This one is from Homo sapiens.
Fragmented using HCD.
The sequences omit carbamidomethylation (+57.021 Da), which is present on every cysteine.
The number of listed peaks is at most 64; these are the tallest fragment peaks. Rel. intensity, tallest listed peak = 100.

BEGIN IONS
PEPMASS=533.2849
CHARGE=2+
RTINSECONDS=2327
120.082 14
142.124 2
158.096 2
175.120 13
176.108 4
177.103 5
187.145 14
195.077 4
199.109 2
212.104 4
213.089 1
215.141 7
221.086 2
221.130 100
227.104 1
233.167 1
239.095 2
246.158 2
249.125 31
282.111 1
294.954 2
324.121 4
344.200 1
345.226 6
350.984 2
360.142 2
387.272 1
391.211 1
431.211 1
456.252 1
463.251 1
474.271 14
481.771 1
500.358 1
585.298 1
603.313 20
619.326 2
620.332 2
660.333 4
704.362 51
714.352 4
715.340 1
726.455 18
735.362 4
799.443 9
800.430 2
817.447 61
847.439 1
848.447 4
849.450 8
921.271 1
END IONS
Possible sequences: {"TFLTEEVAR": "99%"}
PTMs: none
Formula: C47H76N12O16
Calculated mass: 1064.5502 Da
Mass error: +4.7 ppm
Explained intensity: 78%
Cleavages seen: 7 of 8
Neutral mass: 1064.555 Da
Order taken from the database: T1-F2
Fragment ions: [(120.082, "Imm-F"), (158.096, "y1-NH3"), (175.120, "y1"), (187.145, "int(LT-CO)"), (215.141, "int(LT)"), (221.130, "a2"), (246.158, "y2"), (249.125, "b2"), (344.200, "b3-H2O"), (345.226, "y3"), (360.142, "int(TEE)"), (474.271, "y4"), (585.298, "y5-H2O"), (603.313, "y5"), (704.362, "y6"), (799.443, "y7-H2O"), (817.447, "y7")]